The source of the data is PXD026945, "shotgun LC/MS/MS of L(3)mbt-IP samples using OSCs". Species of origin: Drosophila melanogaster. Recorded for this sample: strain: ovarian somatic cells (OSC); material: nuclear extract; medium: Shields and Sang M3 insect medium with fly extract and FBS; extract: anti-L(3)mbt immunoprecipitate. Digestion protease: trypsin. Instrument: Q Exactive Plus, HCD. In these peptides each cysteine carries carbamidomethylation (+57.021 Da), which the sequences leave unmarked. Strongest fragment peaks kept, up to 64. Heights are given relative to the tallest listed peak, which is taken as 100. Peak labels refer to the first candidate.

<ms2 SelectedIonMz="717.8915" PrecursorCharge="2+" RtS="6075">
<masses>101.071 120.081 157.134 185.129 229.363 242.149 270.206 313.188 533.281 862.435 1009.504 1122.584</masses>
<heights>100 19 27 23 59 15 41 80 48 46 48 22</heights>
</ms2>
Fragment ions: 533.281 (y4+) | 862.435 (y7+) | 1009.504 (y8+) | 1122.584 (y9+) | 185.129 (b2+) | 313.188 (b3+) | 157.134 (a2+) | 242.149 (internal-LQ) | 101.071 (immonium Q) | 120.081 (immonium F)
Peptide: ALQIFSLEPNFR
Confidence in the match: good, 90%
Competing matches: none in contention
Modified residues: none
Elemental formula: C67H103N17O18
Theoretical neutral mass: 1433.7667 Da
Explained intensity: 81%
Backbone bonds with an ion: 5 of 11
Protein: Regulatory protein zeste (Dmel\CG15107, A0A0B4KFV4)
Taxon: Drosophila melanogaster
Order not fixed by the main ion series: A1-L2, S6-E8, P9-R12